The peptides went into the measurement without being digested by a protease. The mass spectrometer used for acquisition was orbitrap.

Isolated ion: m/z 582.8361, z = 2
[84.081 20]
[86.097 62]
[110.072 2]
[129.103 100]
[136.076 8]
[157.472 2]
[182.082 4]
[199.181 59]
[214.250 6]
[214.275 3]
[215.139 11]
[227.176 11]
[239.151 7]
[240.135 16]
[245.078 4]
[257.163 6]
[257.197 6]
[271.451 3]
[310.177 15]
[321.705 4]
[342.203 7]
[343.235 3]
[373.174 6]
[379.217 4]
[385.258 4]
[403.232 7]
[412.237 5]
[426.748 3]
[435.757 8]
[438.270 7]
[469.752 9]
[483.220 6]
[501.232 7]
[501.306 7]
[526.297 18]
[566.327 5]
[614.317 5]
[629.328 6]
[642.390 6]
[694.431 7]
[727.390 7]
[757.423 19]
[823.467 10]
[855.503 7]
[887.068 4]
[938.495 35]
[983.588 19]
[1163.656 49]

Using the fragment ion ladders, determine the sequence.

The precursor is at m/z 582.8361, its charge is 2+, and its neutral mass is 1163.658 Da.

y series, read from the C-terminus, starting from water plus a proton (19.018):
y1 182.082: +163.064 = Y
y2 310.177: +128.095 = K
y3 438.270: +128.093 = K
y4 566.327: +128.057 = Q
y5 694.431: +128.104 = K
y6 823.467: +129.036 = E
y7 938.495: +115.028 = D
How far from the last y ion to MH+? 226.17 = perhaps L/I + L/I

From the N-terminus, the b series, with one proton (1.007) as its origin:
b2 227.176: +226.169 = perhaps L/I + L/I
b3 342.203: +115.027 = D
b? 727.390: +385.187 = a gap (residues unknown)
b? 855.503: +128.113 = K
b? 983.588: +128.085 = K
From the final b ion to the full peptide (MH+, water subtracted): 163.07 = Y

Combined: [gap 226.169]DEKQKKY. These steps give only the mass of each gap.

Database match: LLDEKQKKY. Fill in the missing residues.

226.169 = LL (calculated 226.168)
Calculated mass 1163.655 Da; observed 1163.658 Da.

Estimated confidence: 0.99
Annotation:
- 86.097: imm L/I
- 199.181: a2
- 938.495: y7
- 84.081: imm K-NH3
- 983.588: b8
- 526.297: y8^2
- 310.177: y2
- 227.176: b2
- 823.467: y6
- 469.752: y7^2
- 136.076: imm Y
- 438.270: y3
- 855.503: b7
- 403.232: y6-H2O^2
- 694.431: y5
- 501.232: DEKQ internal
- 727.390: b6
- 342.203: b3
- 257.197: KK internal
- 257.163: KQ internal
- 373.174: DEK internal
- 412.237: y6^2
- 566.327: y4
- 385.258: KQK internal
- 245.078: DE internal
- 182.082: y1